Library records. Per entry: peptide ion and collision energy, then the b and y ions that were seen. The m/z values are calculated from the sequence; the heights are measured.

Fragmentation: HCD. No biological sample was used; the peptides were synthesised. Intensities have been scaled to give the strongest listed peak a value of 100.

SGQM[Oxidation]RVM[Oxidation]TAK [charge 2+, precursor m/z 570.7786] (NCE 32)
145.061/14 [b2];
147.113/100 [y1];
218.150/53 [y2];
273.119/11 [b3];
319.198/47 [y3];
411.683/26 [b7^2];
462.207/28 [b8^2];
466.233/30 [y4];
498.752/15 [y8^2];
527.263/13 [y9^2];
565.301/10 [y5];
576.256/12 [b5];
675.324/22 [b6];
721.403/9 [y6];
822.360/31 [b7];
868.438/9 [y7];
923.407/14 [b8];
994.444/49 [b9]

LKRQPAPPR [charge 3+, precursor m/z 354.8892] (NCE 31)
175.119/33 [y1];
185.116/5 [y3^2];
263.677/4 [b4^2];
269.161/3 [y5^2];
272.172/15 [y2];
312.203/4 [b5^2];
347.722/11 [b6^2];
369.224/100 [y3];
398.287/4 [b3];
411.241/24 [y7^2];
440.262/11 [y4];
475.288/63 [y8^2];
526.346/10 [b4];
537.314/13 [y5];
665.373/3 [y6];
694.436/2 [b6]

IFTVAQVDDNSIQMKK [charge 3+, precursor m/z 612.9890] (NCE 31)
147.113/20 [y1];
261.160/60 [b2];
275.208/18 [y2];
362.207/18 [b3];
406.248/23 [y3];
424.737/3 [y7^2];
482.250/9 [y8^2];
534.307/28 [y4];
539.763/9 [y9^2];
589.298/22 [y10^2];
647.391/11 [y5];
653.327/21 [y11^2];
688.846/100 [y12^2];
734.423/16 [y6];
738.380/34 [y13^2];
788.904/76 [y14^2];
848.466/29 [y7];
862.438/30 [y15^2];
963.493/27 [y8];
1078.520/95 [y9];
1177.588/69 [y10];
1305.647/14 [y11];
1376.684/21 [y12]

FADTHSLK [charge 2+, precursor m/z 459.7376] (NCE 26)
147.113/13 [y1];
219.113/39 [b2];
260.197/4 [y2];
293.171/2 [y5^2];
334.140/9 [b3];
347.229/10 [y3];
350.685/11 [y6^2];
386.203/24 [y7^2];
435.187/1 [b4];
484.288/9 [y4];
572.246/4 [b5];
585.336/22 [y5];
659.278/4 [b6];
700.362/100 [y6];
771.400/63 [y7]

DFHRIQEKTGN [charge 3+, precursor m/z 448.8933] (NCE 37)
133.061/68 [y1];
190.082/35 [y2];
263.103/8 [b2];
278.635/23 [b4^2];
291.130/24 [y3];
335.177/7 [b5^2];
399.206/29 [b6^2];
400.162/22 [b3];
419.225/30 [y4];
463.728/18 [b7^2];
473.259/43 [y8^2];
527.775/6 [b8^2];
541.789/100 [y9^2];
548.267/16 [y5];
556.263/27 [b4];
606.810/8 [b10^2];
669.347/11 [b5];
676.326/4 [y6];
789.410/6 [y7];
797.405/7 [b6];
926.448/14 [b7]

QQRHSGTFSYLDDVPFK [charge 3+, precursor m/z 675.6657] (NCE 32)
147.113/16 [y1];
294.181/15 [y2];
319.162/2 [b5^2];
347.673/7 [b6^2];
391.234/100 [y3];
398.196/10 [b7^2];
413.226/4 [b3];
471.731/11 [b8^2];
490.302/26 [y4];
515.247/13 [b9^2];
550.284/9 [b4];
596.778/8 [b10^2];
605.329/13 [y5];
637.316/2 [b5];
653.320/4 [b11^2];
694.338/4 [b6];
710.834/4 [b12^2];
720.356/32 [y6];
768.347/19 [b13^2];
795.386/7 [b7];
817.882/5 [b14^2];
833.440/30 [y7];
866.408/2 [b15^2];
884.936/2 [y15^2];
942.454/6 [b8];
996.504/19 [y8];
1029.486/4 [b9];
1083.536/20 [y9];
1192.549/1 [b10];
1230.604/7 [y10]

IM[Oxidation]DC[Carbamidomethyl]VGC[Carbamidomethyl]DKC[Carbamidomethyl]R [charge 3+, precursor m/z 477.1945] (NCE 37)
175.119/13 [y1];
261.127/4 [b2];
335.150/16 [y2];
369.655/5 [y5^2];
376.154/2 [b3];
398.165/22 [y6^2];
447.700/11 [y7^2];
463.245/31 [y3];
527.715/18 [y8^2];
536.184/1 [b4];
578.271/18 [y4];
585.228/10 [y9^2];
658.746/4 [y10^2];
738.302/16 [y5];
795.324/100 [y6];
894.392/31 [y7];
1054.423/9 [y8];
1169.450/3 [y9]

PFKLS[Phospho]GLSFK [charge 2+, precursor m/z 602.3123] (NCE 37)
147.113/100 [y1];
245.128/51 [b2];
294.181/67 [y2];
373.223/19 [b3];
381.213/44 [y3];
486.307/18 [b4];
551.319/32 [y5]

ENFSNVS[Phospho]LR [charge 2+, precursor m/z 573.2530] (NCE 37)
175.119/100 [y1];
244.093/69 [b2];
288.203/53 [y2];
455.201/15 [y3];
755.345/15 [y6]

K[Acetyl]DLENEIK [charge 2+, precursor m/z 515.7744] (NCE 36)
147.113/64 [y1];
260.197/58 [y2];
286.140/100 [b2];
389.239/14 [y3];
399.224/37 [b3];
503.282/47 [y4];
528.266/18 [b4];
632.325/40 [y5];
642.309/13 [b5];
745.409/75 [y6];
771.352/15 [b6];
860.436/80 [y7]

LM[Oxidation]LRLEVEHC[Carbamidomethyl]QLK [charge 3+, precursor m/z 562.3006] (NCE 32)
147.113/100 [y1];
260.197/43 [y2];
261.127/22 [b2];
343.176/57 [y5^2];
386.723/23 [b6^2];
407.697/11 [y6^2];
457.232/12 [y7^2];
530.312/12 [b4];
548.286/64 [y4];
569.308/29 [b9^2];
649.323/29 [b10^2];
656.346/12 [y10^2];
685.345/54 [y5];
712.888/81 [y11^2];
713.352/92 [b11^2];
769.895/16 [b12^2];
772.439/42 [b6];
786.405/72 [y12^2];
814.388/30 [y6];
871.507/20 [b7];
913.456/8 [y7];
1000.550/36 [b8]

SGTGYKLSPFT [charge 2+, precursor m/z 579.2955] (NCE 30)
120.066/97 [y1];
145.061/16 [b2];
246.108/22 [b3];
267.134/20 [y2];
303.130/6 [b4];
364.187/59 [y3];
397.706/6 [b8^2];
446.232/34 [b9^2];
451.219/12 [y4];
466.193/13 [b5];
519.766/3 [b10^2];
594.288/6 [b6];
692.398/16 [y6];
707.372/20 [b7];
794.404/100 [b8];
855.461/14 [y7];
891.457/5 [b9];
912.483/27 [y8];
1013.530/6 [y9];
1038.526/25 [b10]

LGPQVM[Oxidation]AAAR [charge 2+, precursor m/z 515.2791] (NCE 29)
171.113/3 [b2];
175.119/3 [y1];
246.156/2 [y2];
317.193/3 [y3];
381.700/2 [y7^2];
388.230/7 [y4];
396.224/2 [b4];
430.226/100 [y8^2];
458.737/29 [y9^2];
495.293/2 [b5];
535.266/18 [y5];
634.334/21 [y6];
762.393/8 [y7];
859.445/6 [y8];
916.467/5 [y9]